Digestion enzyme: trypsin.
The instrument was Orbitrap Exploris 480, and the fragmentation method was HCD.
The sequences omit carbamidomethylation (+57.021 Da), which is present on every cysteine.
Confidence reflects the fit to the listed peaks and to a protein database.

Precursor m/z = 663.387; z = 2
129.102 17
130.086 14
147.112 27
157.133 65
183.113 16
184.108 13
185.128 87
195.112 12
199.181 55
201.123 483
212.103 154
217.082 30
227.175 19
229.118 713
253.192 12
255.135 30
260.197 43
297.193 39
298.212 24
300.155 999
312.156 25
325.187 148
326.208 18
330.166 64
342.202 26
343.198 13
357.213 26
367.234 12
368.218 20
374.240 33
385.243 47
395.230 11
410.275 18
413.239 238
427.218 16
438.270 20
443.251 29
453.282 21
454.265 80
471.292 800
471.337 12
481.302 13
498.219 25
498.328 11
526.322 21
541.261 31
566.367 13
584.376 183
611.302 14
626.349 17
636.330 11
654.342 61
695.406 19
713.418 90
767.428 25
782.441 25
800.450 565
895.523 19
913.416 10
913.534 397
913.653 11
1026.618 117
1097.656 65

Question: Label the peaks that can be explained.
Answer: y1 = 147.112, y2 = 260.197, y3 = 374.240, y4 = 471.292, y5 = 584.376, y6 = 713.418, y6^2 = 357.213, y7 = 800.450, y8 = 913.534, y9 = 1026.618, y10 = 1097.656, b2 = 229.118, b3 = 300.155, b4 = 413.239, b5 = 526.322, y1-18 = 129.102, y1-17 = 130.086, y4-18 = 453.282, y4-17 = 454.265, y6-18 = 695.406, y7-18 = 782.441, y8-18 = 895.523, b4-18 = 395.230, a2 = 201.123, a4 = 385.243, a5 = 498.328, int(LA-28) = 157.133, int(PN-28) = 184.108, int(LA) = 185.128, int(LI-28) = 199.181, int(PN) = 212.103, int(SE) = 217.082, int(LI) = 227.175, int(LAL) = 298.212, int(ISE-18) = 312.156, int(LPN) = 325.187, int(ISE) = 330.166, int(SELP) = 427.218, int(LPNI) = 438.270, int(LISE) = 443.251

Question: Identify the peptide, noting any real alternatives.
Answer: DLALISELPNIK
Confidence in the match: 99%

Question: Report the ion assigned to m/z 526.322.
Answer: The signal at m/z 526.322 is annotated b5: the first 5 residues (DLALI), charge 1+.